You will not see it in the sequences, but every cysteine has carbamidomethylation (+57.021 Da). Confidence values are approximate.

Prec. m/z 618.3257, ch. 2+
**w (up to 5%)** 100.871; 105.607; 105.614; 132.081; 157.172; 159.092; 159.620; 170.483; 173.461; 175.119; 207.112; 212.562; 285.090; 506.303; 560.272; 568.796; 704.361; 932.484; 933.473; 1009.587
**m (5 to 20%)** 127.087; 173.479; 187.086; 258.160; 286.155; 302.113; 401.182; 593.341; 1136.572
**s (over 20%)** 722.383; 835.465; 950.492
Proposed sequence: VWDLESFALR (0.99)
PTMs: none
Molecular formula: C58H86N14O16
Monoisotopic mass: 1234.6346 Da
Precursor mass error: +1.8 ppm
Share of listed intensity explained: 81%
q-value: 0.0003
Observed mass: 1234.637 Da
Residues the ladder does not order: F7-L9
Assignments: y1 175.119; y4 506.303; y5 593.341; y6 722.383; y7 835.465; y8 950.492; y9 1136.572; b2 286.155; b3 401.182; y8-H2O 932.484; y8-NH3 933.473; y9-NH3^2+ 560.272; a2 258.160; int(WD) 302.113; W immonium 159.092

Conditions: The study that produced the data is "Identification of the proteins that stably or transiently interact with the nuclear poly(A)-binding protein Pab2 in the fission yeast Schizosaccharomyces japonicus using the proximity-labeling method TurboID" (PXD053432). Origin (species): Schizosaccharomyces japonicus. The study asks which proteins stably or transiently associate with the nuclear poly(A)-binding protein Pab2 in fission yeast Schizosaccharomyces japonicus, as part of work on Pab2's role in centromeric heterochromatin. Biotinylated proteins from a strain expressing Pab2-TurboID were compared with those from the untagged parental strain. Sample details: material: vegetative cells; genotype: Pab2-TurboID fusion; treatment: bait: Pab2-TurboID proximity labeling; extract: streptavidin enrichment of biotinylated proteins. The protease used was trypsin. Instrument = Orbitrap Fusion; fragmentation = HCD.